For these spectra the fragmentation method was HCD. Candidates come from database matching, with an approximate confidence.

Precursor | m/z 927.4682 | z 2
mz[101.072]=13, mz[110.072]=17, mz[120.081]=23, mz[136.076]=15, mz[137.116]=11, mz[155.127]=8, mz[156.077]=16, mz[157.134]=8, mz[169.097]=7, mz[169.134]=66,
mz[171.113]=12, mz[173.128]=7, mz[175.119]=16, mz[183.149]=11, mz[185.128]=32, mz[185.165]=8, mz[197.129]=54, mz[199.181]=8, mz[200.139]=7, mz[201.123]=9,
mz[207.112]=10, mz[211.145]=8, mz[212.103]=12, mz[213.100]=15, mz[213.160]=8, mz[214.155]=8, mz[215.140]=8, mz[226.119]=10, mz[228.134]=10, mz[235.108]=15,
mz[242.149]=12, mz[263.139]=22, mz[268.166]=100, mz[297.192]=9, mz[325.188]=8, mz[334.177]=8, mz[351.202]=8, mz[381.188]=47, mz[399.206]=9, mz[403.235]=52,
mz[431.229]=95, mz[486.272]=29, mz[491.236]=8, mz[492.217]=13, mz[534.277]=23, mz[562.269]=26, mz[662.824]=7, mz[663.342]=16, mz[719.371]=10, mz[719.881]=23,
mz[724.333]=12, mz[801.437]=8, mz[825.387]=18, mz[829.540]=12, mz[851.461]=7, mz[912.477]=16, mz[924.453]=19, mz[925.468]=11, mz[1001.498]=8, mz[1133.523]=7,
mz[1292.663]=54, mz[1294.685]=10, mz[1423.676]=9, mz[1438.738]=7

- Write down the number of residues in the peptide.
  18 residues.

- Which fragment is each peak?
  156.08,y1 +H
213.10,y2 +G
381.19,y4 +PA
724.33,y7 +SQQ
825.39,y8 +T
924.45,y9 +V
1292.66,y13
197.13,b2 +PV
268.17,b3 +A
431.23,b4 +Y
562.27,b5 +M
492.22,y5-NH3
169.13,a2
403.24,a4
534.28,a5
169.10,int(PA)
171.11,int(VA)
173.13,int(SI-CO)
185.17,int(IV-CO)
201.12,int(SI)
207.11,int(AY-CO)
213.16,int(IV)
226.12,int(QP)
235.11,int(AY)
334.18,int(VAY)
101.07,imm. Q
110.07,imm. H
136.08,imm. Y

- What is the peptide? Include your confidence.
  {"PVAYMPASIVTSQQPAGH": "secure, 99%"}

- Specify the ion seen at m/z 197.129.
  The ion observed at m/z 197.129 is b2. It represents the first 2 residues (PV), charge 1+.

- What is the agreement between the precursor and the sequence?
  Using the theoretical m/z of 927.4644, one obtains an error of +4.1 ppm.

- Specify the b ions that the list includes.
  b2, b3, b4 and b5.

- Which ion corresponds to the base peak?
  It is b3 at m/z 268.166: the first 3 residues (PVA), charge 1+.